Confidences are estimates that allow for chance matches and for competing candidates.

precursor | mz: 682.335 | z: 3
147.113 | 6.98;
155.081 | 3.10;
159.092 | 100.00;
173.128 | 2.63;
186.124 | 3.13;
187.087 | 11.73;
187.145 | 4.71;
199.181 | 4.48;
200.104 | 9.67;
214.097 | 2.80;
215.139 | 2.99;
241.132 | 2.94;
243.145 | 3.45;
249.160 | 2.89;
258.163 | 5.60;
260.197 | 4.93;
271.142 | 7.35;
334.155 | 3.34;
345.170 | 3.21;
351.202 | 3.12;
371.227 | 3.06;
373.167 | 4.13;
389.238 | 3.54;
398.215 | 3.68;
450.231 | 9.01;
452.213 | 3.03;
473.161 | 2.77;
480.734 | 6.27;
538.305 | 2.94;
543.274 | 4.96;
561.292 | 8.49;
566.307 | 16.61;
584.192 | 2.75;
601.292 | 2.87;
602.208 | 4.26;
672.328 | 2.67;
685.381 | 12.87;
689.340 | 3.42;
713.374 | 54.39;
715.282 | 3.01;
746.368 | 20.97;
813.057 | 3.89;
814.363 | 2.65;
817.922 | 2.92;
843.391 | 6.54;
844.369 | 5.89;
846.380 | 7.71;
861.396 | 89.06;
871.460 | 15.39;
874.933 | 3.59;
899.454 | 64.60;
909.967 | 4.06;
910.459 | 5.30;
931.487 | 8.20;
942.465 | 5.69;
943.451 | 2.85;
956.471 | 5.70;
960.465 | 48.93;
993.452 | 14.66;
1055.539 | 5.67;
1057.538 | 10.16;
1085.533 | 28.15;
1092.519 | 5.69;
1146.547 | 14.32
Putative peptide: RGPSPAFWWVN[Deamidated]GQGDEIK 99%
Mods: deamidation on N11 | Formula: C94H133N25O27 | Calculated mass: 2043.9803 Da | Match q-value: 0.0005 | Taxon: Mus musculus | Order not fixed by the main ion series: R1-S4, P5-A6, G14-D15
Annotation:
- y1, 147.11
- y2, 260.20
- y3, 389.24
- y5, 561.29
- y6, 689.34
- y7, 746.37
- y8, 861.40
- y9, 960.47
- y9^2, 480.73
- y10, 1146.55
- b4, 398.22
- b6, 566.31
- b7, 713.37
- b8, 899.45
- b8^2, 450.23
- b9, 1085.53
- b9^2, 543.27
- y3-H2O, 371.23
- y6-NH3, 672.33
- y8-H2O, 843.39
- y8-NH3, 844.37
- y9-H2O, 942.47
- y9-NH3, 943.45
- a7, 685.38
- a8, 871.46
- a9, 1057.54
- int GP, 155.08
- int FW, 334.16
- int WW-CO, 345.17
- int WW, 373.17
- immonium W, 159.09

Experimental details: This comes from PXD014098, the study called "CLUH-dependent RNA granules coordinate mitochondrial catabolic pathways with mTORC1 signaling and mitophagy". The sample derives from Mus musculus. Sample conditions: material: primary hepatocytes; genotype: liver-specific Cluh knockout. The proteins had been digested by trypsin. Instrument: Q Exactive, HCD.